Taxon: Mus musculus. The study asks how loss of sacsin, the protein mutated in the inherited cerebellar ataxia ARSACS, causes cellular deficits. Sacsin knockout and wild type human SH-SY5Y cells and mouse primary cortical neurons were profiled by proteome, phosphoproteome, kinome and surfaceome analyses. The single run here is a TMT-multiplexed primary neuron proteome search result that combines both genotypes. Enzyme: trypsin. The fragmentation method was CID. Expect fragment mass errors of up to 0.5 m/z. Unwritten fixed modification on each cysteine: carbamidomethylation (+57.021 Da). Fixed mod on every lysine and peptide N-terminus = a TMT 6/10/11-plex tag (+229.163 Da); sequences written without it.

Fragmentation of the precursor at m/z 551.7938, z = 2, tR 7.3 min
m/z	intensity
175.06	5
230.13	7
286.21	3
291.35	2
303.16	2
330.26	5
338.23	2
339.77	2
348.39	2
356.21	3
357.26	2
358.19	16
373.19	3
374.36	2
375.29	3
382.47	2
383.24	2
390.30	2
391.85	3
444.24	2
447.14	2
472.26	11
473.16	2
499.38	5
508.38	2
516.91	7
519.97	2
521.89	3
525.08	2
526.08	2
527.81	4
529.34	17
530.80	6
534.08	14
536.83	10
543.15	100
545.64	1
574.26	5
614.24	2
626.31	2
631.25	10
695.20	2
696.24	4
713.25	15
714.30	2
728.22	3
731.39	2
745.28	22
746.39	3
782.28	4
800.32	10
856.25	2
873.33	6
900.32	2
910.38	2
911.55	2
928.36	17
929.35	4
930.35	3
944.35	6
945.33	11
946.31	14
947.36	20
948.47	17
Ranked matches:
1. QNGPSSQR 99%
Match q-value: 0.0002 | Protein: SPATS2-like protein (Spats2l, Q91WJ7) | Location: 428-435 | Organism: Mus musculus | Measured neutral mass: 1101.573 Da | Residues whose order the peaks leave open: none
Annotated peaks:
175.06	5	y1
230.13	7	?
286.21	3	?
291.35	2	?
303.16	2	y2
330.26	5	a1
338.23	2	?
339.77	2	?
348.39	2	?
356.21	3	?
357.26	2	?
358.19	16	b1
373.19	3	?
374.36	2	?
375.29	3	?
382.47	2	?
383.24	2	?
390.30	2	?
391.85	3	?
444.24	2	a2
447.14	2	?
472.26	11	b2
473.16	2	b2 iso1
499.38	5	?
508.38	2	?
516.91	7	?
519.97	2	?
521.89	3	?
525.08	2	?
526.08	2	?
527.81	4	?
529.34	17	b3
530.80	6	?
534.08	14	?
536.83	10	?
543.15	100	parent-H2O^2
545.64	1	?
574.26	5	y5
614.24	2	?
626.31	2	b4
631.25	10	y6
695.20	2	?
696.24	4	b5-NH3
713.25	15	b5
714.30	2	b5 iso1
728.22	3	y7-NH3
731.39	2	?
745.28	22	y7
746.39	3	y7 iso1
782.28	4	b6-H2O
800.32	10	b6
856.25	2	?
873.33	6	?
900.32	2	?
910.38	2	b7-H2O
911.55	2	?
928.36	17	b7
929.35	4	b7 iso1
930.35	3	?
944.35	6	?
945.33	11	?
946.31	14	?
947.36	20	?
948.47	17	?